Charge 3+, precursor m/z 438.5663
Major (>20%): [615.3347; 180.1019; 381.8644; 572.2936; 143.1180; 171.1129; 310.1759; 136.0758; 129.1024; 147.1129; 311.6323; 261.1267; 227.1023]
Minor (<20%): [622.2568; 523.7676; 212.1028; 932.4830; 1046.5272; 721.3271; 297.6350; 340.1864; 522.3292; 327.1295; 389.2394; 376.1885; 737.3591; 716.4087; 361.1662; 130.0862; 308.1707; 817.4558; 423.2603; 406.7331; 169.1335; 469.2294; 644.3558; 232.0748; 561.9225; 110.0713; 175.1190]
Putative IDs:
#1 VAPNDTGHVIYK (prob. 99%)
Molecular formula: C59H92N16O18
Precursor error: -0.4 ppm
Protein's organism: Chlamydomonas reinhardtii
Neutral mass: 1312.677 Da
Order taken from the database: V1-A2, G7-H8
Explained peaks: 110.0713 = imm(H), 129.1024 = y1-H2O, 130.0862 = y1-NH3, 136.0758 = imm(Y), 143.1180 = a2, 147.1129 = y1, 171.1129 = b2, 310.1759 = y2, 327.1295 = internal PND, 381.8644 = y10+++, 423.2603 = y3, 522.3292 = y4, 523.7676 = y9++, 572.2936 = y10++, 622.2568 = internal PNDTGH, 716.4087 = y6, 817.4558 = y7, 932.4830 = y8, 1046.5272 = y9

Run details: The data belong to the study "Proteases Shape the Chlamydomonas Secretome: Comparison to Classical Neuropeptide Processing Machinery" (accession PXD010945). Species sampled: Chlamydomonas reinhardtii. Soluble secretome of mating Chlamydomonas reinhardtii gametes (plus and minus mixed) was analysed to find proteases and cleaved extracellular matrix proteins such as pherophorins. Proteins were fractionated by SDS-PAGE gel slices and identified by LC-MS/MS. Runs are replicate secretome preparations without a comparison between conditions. Recorded for this sample: material: soluble secretome of mating gametes; extract: SDS-PAGE gel slice, tryptic digest. Digest: trypsin. The mass spectrometer used for acquisition was Orbitrap Fusion.